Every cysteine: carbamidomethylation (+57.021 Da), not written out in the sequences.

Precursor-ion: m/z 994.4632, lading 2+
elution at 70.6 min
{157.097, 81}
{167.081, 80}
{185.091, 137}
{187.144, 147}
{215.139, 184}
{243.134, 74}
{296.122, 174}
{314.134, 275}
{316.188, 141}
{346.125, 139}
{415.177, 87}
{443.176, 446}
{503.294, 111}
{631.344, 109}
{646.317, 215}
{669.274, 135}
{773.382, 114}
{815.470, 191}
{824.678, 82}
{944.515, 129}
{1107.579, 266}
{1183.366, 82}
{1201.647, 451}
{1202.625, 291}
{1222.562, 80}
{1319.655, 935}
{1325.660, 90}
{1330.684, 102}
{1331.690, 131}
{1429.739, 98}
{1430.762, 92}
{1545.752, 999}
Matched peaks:
ion	m/z
y4	503.294
y7	815.470
y8	944.515
y9	1107.579
y11	1319.655
y13	1545.752
y13++	773.382
b2	185.091
b3	314.134
b4	443.176
b6	669.274
b2-H2O	167.081
b3-H2O	296.122
a2	157.097
internal-TL-CO	187.144
internal-TL	215.139
internal-SEE	346.125
Best match: PSEEPEPDYEAIQTLNR
Certainty: firm
PTMs: none
Molecular formula: C85H130N22O33
Calculated mass: 1986.9171 Da
Precursor error: -2.6 ppm
Backbone bonds with an ion: 8 of 16
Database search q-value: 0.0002
Protein match: Phosphoprotein associated with glycosphingolipid-enriched microdomains 1 (PAG1, Q9NWQ8)
Location: 379-395
Protein's organism: Homo sapiens
Neutral mass: 1986.912 Da

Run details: The biological source of the sample is Homo sapiens. Sample details: material: retinal pigment epithelium, organelle-enriched fraction; clinical group: no AMD (Minnesota Grading System stage 1). Protease: trypsin. Instrument = Orbitrap Fusion Lumos.